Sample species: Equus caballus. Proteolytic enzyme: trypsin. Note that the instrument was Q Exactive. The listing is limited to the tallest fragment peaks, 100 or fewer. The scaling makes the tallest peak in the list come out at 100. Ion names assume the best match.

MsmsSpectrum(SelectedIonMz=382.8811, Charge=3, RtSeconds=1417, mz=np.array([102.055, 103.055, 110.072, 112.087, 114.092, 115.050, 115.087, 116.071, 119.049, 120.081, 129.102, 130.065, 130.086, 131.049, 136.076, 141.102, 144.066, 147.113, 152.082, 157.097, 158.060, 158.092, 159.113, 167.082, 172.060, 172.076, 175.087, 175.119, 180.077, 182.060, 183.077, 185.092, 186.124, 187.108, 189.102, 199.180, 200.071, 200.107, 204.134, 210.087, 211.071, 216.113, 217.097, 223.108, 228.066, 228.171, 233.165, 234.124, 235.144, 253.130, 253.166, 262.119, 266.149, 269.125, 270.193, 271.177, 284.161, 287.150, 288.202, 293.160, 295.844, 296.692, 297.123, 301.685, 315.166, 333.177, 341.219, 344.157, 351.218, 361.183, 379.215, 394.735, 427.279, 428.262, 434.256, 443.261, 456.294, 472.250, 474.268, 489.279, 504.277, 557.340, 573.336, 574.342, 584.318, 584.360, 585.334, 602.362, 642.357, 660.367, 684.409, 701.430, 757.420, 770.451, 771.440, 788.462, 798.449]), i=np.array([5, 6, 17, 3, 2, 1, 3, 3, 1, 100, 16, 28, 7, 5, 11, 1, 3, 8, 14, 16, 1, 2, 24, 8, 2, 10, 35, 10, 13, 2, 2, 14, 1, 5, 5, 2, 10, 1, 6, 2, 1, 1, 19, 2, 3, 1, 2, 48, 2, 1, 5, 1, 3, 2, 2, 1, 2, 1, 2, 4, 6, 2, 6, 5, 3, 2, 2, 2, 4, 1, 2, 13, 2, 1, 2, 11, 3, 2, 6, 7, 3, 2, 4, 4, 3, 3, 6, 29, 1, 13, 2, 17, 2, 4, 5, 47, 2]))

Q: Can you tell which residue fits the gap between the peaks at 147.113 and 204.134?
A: The interval measures 57.021 and matches glycine (G), residue mass 57.021.

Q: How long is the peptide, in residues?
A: Length: 10 residues.

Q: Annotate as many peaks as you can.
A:
120.081	immonium F
234.124	a(2)
788.462	y(7)
602.362	y(5)
701.430	y(6)
157.097	int(PS-28)
129.102	y(1)-18
185.092	int(PS)
394.735	y(7)^2
443.261	y(8)^2
167.082	int(PS-18)
147.113	y(1)
130.086	y(1)-17
489.279	y(4)
204.134	y(2)
585.334	y(5)-17
295.844	y(8)^3
187.108	y(2)-17
102.055	immonium E
301.685	y(5)^2
771.440	y(7)-17
351.218	y(6)^2
770.451	y(7)-18
315.166	y(3)-18
112.087	immonium R-17
266.149	int(PSV-18)
456.294	int(SVLR)
472.250	b(8)^2
284.161	int(PSV)
333.177	y(3)
434.256	y(8)-18^2
270.193	int(LR)
684.409	y(6)-17
262.119	b(2)
186.124	y(2)-18

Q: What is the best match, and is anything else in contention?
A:
1) NFPSVLREGK 0.99